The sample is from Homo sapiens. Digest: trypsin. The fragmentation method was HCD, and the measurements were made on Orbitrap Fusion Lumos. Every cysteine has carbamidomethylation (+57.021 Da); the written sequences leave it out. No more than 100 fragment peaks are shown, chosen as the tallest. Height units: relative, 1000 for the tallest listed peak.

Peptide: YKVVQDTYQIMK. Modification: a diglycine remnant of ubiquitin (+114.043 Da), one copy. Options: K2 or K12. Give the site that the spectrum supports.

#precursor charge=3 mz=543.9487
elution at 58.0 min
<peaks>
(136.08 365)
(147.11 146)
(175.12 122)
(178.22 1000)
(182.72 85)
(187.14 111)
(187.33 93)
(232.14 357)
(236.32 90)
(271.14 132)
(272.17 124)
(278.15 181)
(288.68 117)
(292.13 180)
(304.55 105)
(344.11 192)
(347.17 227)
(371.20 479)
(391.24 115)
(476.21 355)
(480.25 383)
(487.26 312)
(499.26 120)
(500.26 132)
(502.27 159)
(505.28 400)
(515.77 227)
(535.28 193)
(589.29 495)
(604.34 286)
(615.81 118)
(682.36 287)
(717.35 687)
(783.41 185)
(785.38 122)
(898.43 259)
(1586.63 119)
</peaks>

K2 accounts for b4 at 604.34, y5 at 682.36 and y7 at 898.43, which K12 cannot do. The site is K2, and the peptide is written YK[GG]VVQDTYQIMK.

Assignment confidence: 0.99
Assigned peaks: 147.11 y1, 278.15 y2, 391.24 y3, 682.36 y5, 783.41 y6, 898.43 y7, 505.28 b3, 604.34 b4, 502.27 y4-NH3, 136.08 imm. Y